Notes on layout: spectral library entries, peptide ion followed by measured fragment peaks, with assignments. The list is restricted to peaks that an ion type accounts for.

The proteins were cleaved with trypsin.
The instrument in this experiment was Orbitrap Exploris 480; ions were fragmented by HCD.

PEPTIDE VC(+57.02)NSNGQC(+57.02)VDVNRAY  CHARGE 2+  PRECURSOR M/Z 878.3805
174.0876 3 NS-CO internal
182.0812 4 y1
184.0716 7 NS-H2O internal
202.0823 15 NS internal
232.1115 24 a2
259.1041 3 SNG internal
260.1064 80 b2
271.1519 5 NR internal
275.0810 31 C(+57.02)N internal
344.1028 7 C(+57.02)NS-H2O internal
362.1132 16 C(+57.02)NS internal
370.2213 5 VNR internal
373.1466 5 NSNG internal
374.1497 15 b3
375.1310 5 C(+57.02)VD internal
392.1940 3 y3-NH3
409.2194 18 y3
443.1714 5 b4-H2O
461.1818 10 b4
476.1558 5 C(+57.02)NSN internal
485.2474 6 DVNR internal
506.2367 4 y4-NH3
523.2627 62 y4
558.1979 6 b5-NH3
615.2188 9 b6-NH3
622.3310 75 y5
632.2468 7 b6
720.3345 3 y6-NH3
737.3580 100 y6
743.2789 8 b7-NH3
760.3075 4 b7
836.4260 45 y7
903.3090 5 b8-NH3
978.4485 3 y8-H2O
979.4341 6 y8-NH3
996.4567 95 y8
1106.5074 5 y9-H2O
1107.4900 12 y9-NH3
1124.5165 23 y9
1164.5137 12 y10-NH3
1181.5369 85 y10
1278.5559 13 y11-NH3
1295.5807 52 y11
1364.6050 4 y12-H2O
1365.5901 14 y12-NH3
1382.6132 51 y12
1478.6549 6 y13-H2O
1479.6304 26 y13-NH3
1496.6560 71 y13
1639.6667 3 y14-NH3
Est. probability: 99%

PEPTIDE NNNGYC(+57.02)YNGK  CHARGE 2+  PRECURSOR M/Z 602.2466
129.1024 37 y1-H2O
130.0864 12 y1-NH3
133.0431 41 immonium C(cam)
136.0758 82 immonium Y
147.1130 24 y1
172.0718 8 NG internal
186.1239 11 y2-H2O
193.0972 5 GY-CO internal
201.0982 16 a2
204.1344 75 y2
211.0827 14 b2-H2O
212.0668 100 b2-NH3
221.0920 5 GY internal
229.0933 74 b2
278.1139 4 YN internal
296.1067 24 YC(+57.02)-CO internal
301.1509 37 y3-NH3
318.1774 84 y3
321.1381 4 y5²⁺
324.1014 27 YC(+57.02) internal
326.1098 23 b3-NH3
335.1352 18 NGY internal
343.1361 8 b3
381.1228 17 GYC(+57.02) internal
383.1311 12 b4-NH3
400.1578 7 b4
438.1441 19 C(+57.02)YN internal
463.2299 5 y4-H2O
464.2137 28 y4-NH3
481.2409 68 y4
495.1662 11 NGYC(+57.02) internal
624.2450 35 y5-NH3
641.2715 98 y5
787.3080 6 y6-NH3
804.3342 30 y6
844.3306 10 y7-NH3
861.3555 55 y7
958.3730 21 y8-NH3
975.3997 29 y8
1072.4146 4 y9-NH3
Est. probability: 99%